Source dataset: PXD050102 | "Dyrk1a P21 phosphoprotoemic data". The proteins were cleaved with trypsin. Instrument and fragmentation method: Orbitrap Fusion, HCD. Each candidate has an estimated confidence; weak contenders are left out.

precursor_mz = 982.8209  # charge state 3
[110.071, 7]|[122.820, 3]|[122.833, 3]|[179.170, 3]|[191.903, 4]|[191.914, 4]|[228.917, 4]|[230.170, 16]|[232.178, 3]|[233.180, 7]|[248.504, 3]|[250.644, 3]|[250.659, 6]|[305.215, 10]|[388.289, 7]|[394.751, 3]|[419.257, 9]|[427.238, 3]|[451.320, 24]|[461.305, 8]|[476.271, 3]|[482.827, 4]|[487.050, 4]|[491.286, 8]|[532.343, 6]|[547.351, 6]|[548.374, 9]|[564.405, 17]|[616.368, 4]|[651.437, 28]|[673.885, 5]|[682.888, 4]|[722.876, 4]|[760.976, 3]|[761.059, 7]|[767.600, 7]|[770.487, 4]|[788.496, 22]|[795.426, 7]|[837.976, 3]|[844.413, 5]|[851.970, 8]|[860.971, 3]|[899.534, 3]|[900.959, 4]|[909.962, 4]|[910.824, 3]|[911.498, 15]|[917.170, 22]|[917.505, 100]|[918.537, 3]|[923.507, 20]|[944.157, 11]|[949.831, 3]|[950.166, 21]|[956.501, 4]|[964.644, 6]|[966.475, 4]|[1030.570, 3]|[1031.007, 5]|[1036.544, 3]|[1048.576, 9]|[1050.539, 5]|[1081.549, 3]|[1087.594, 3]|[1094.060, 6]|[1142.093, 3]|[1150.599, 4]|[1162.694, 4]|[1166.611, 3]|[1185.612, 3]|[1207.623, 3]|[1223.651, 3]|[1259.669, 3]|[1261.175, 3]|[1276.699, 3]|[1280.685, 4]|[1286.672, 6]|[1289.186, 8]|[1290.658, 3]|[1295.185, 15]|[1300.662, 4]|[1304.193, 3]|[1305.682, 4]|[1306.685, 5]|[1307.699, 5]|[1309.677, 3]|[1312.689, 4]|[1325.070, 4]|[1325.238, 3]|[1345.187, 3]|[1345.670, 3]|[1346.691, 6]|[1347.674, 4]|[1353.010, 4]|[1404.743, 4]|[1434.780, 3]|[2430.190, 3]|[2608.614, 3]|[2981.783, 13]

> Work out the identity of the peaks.
110.071 (immonium H), 305.215 (cleaved tag), 394.751 (y4^2), 419.257 (b1), 451.320 (y1), 482.827 (b3^2), 532.343 (b2), 547.351 (b4^2), 564.405 (y2), 651.437 (y3), 722.876 (b7-H3PO4^2), 770.487 (y4-H2O), 788.496 (y4), 844.413 (b9-H3PO4^2), 899.534 (y5-H2O), 900.959 (b10-H3PO4^2), 950.166 (precursor-H3PO4^3), 964.644 (b3), 966.475 (b11-H3PO4^2), 1030.570 (y6-H2O), 1048.576 (y6), 1404.743 (y9)

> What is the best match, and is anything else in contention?
[TMTpro]-NLK[TMTpro]ES[Phospho]S[Phospho]DENLMEHSLK[TMTpro] (confidence 99%)

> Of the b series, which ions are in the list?
b1, b2, b3 and b4.

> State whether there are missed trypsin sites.
1 missed: after K3.

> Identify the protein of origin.
Bone morphogenetic protein receptor type-2 (Bmpr2, O35607), residues 676 to 691.